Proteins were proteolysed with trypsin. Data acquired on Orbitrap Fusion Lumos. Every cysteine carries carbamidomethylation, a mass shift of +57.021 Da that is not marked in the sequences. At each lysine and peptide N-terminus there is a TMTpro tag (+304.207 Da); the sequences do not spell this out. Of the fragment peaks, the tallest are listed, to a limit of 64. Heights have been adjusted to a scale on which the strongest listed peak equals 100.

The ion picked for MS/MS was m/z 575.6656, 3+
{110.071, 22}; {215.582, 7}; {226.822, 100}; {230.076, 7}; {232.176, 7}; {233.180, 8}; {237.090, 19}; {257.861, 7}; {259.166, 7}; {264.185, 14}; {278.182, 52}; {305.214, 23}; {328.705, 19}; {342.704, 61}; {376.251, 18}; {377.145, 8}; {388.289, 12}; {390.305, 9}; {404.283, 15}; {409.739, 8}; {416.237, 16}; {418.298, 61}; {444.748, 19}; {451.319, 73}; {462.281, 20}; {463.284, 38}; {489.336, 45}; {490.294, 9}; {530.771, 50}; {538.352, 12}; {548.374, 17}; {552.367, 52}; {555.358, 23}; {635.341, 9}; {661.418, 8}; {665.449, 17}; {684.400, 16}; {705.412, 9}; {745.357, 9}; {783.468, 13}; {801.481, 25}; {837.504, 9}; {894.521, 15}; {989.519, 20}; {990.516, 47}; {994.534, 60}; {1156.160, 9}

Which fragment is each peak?
H immonium 110.071; internal-GGD 230.076; b2^2 278.182; tag ion 305.214; b3^2 342.704; internal-FGGD 377.145; a1 390.305; b4^2 416.237; b1 418.298; b5^2 444.748; y1 451.319; b7^2 530.771; y2 552.367; b2 555.358; y3 665.449; b3 684.400; y5 837.504; y6 894.521

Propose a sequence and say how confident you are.
LHEFGGDITK
Estimated confidence: almost certain
Runners-up: nothing close

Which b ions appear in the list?
b1, b2, b3, b4, b5 and b7.

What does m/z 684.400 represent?
m/z 684.400 corresponds to b3, i.e. the first 3 residues (LHE), charge 1+.

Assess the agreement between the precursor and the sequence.
Against the calculated m/z of 575.6657, the error is -0.3 ppm.